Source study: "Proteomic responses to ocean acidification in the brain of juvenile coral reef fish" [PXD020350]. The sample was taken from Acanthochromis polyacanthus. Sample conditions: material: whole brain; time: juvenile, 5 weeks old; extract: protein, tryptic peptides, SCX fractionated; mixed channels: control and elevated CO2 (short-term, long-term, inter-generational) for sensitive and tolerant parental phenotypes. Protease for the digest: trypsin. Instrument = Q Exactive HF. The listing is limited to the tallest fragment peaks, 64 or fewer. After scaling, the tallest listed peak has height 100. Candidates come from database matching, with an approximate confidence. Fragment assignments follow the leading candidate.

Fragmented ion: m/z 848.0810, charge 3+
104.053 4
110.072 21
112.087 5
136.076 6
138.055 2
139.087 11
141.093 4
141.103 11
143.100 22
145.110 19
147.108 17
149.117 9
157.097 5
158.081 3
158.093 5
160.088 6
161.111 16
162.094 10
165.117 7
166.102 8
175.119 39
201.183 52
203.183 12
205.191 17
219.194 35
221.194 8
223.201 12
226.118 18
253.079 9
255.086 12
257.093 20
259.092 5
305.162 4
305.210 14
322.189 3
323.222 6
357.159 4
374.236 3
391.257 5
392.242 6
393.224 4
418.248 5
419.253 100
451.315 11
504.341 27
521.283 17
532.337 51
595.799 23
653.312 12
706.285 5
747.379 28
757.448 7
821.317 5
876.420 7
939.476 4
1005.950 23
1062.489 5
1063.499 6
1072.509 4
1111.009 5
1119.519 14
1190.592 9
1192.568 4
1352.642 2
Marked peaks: 104.053 imm(M) | 112.087 imm(R-NH3) | 158.093 y1-NH3 | 175.119 y1 | 226.118 internal PQ | 305.162 y2-NH3 | 305.210 tag ion | 322.189 y2 | 357.159 internal PQM | 391.257 a1 | 393.224 y3 | 419.253 b1 | 504.341 a2 | 521.283 y4 | 532.337 b2 | 595.799 y10^2 | 653.312 y11^2 | 706.285 internal PQMSFD | 747.379 y6 | 757.448 b4 | 876.420 y7 | 1005.950 y17^2 | 1062.489 y18^2 | 1072.509 y9-NH3 | 1190.592 y10 | 1352.642 b9
Best candidate: [+304.2054]-NIPQMSFDDTGREPEQAFR (confidence 99%)
Modified residues: an iTRAQ 8-plex tag on the N-terminus
Formula: C102[13C]7H168N31[15N]O36S
Mass error: -0.5 ppm
Backbone bonds with an ion: 11 of 18
Species: Acanthochromis polyacanthus
Neutral mass: 2541.221 Da